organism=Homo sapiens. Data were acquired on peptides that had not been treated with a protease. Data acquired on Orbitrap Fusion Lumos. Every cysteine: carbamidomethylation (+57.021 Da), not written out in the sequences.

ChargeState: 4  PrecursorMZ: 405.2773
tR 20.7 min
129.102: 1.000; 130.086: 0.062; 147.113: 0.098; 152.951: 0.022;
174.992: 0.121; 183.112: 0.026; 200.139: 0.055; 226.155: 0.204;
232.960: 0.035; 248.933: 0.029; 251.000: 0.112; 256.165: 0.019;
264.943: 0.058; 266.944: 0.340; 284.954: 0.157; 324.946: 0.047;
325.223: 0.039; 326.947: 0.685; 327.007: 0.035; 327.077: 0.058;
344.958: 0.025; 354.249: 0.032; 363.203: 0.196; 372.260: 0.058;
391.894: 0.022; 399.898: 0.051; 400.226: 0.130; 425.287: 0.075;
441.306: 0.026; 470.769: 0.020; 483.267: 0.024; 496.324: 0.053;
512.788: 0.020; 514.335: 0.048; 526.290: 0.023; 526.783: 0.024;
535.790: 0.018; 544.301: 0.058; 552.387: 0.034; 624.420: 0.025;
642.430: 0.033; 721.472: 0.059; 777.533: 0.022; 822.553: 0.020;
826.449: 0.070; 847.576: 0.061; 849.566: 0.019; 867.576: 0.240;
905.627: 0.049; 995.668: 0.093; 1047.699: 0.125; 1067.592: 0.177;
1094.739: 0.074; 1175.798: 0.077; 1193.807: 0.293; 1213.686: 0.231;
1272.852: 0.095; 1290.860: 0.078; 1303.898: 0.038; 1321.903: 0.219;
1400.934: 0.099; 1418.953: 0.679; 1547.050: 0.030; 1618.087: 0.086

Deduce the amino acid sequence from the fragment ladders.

The precursor at m/z 405.2773, charge 4+, has a neutral mass of 1617.080 Da.

Start at 19.018 (water plus a proton) and follow the y series from the C-terminus:
y1 147.113: +128.095 = K
y3 372.260: +225.147 = a mass that would fit K + P
y5 514.335: +142.075 = maybe A + A
y6 642.430: +128.095 = K
y8 867.576: +225.146 = a mass that would fit K + P
y9 995.668: +128.092 = K
y10 1094.739: +99.071 = V
y11 1193.807: +99.068 = V
y12 1321.903: +128.096 = K
y13 1418.953: +97.050 = P
y14 1547.050: +128.097 = K
Intact peptide (MH+) less the final y ion: 71.04 = A

b ladder (N-terminus first), start = proton (1.007):
b2 200.139: +199.132 = a mass that would fit A + K
b4 425.287: +225.148 = a mass that would fit K + P
b 1175.798: +750.511 = an unread stretch

Across the two ladders, b 1175.798 to the complement of y 514.335: 71.04 = A
Across the two ladders, b 1175.798 to the complement of y 372.260: 71.04 = A

That gives AKPKVVK[225.146 Da]KAA[225.147 Da]K; these steps do not settle the rest.

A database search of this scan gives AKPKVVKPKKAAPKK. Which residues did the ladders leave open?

225.146 = PK (calculated 225.148)
225.147 = PK (calculated 225.148)
The peptide's calculated mass is 1617.082 Da.

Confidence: near certain
Assignments: 129.10 is y1-H2O+, 130.09 is y1-NH3+, 147.11 is y1+, 183.11 is b2-NH3+, 200.14 is b2+, 325.22 is internal PKV, 354.25 is y3-H2O+, 372.26 is y3+, 425.29 is b4+, 441.31 is y12+++, 496.32 is internal PKKAA, 514.34 is y5+, 552.39 is internal PKVVK, 642.43 is y6+, 867.58 is y8+, 995.67 is y9+, 1094.74 is y10+, 1175.80 is b11+, 1193.81 is y11+, 1321.90 is y12+, 1418.95 is y13+, 1547.05 is y14+, 1618.09 is parent+